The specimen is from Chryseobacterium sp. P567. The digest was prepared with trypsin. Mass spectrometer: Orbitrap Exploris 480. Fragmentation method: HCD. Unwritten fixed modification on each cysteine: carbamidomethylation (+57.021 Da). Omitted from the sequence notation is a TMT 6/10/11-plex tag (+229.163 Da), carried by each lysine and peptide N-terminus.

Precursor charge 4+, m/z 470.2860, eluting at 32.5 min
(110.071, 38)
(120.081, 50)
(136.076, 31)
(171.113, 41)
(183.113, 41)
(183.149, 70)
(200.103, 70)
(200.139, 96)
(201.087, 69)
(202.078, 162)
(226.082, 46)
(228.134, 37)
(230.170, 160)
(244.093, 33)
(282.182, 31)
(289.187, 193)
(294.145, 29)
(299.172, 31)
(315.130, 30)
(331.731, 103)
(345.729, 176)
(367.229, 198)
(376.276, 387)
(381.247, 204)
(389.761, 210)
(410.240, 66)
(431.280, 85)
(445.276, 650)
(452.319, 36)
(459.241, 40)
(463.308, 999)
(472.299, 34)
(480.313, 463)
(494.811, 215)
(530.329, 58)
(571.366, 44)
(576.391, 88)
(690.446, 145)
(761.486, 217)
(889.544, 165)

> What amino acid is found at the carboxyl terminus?
K = lysine.

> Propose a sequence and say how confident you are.
HIPIAQVAENISK
Estimated confidence: 99%

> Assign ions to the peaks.
  110.071 imm. H
  171.113 internal VA
  200.103 internal AQ
  200.139 internal QV-CO
  201.087 internal AE
  226.082 internal EN-H2O
  228.134 internal QV
  230.170 tag ion
  244.093 internal EN
  282.182 internal PIA
  289.187 b3++
  299.172 internal AQV
  315.130 internal AEN
  345.729 b4++
  367.229 b1
  376.276 y1
  381.247 b5++
  410.240 y5++
  445.276 b6++
  452.319 a2
  463.308 y2
  480.313 b2
  494.811 b7++
  530.329 b8++
  576.391 y3
  690.446 b4
  761.486 b5
  889.544 b6

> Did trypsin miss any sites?
It has none.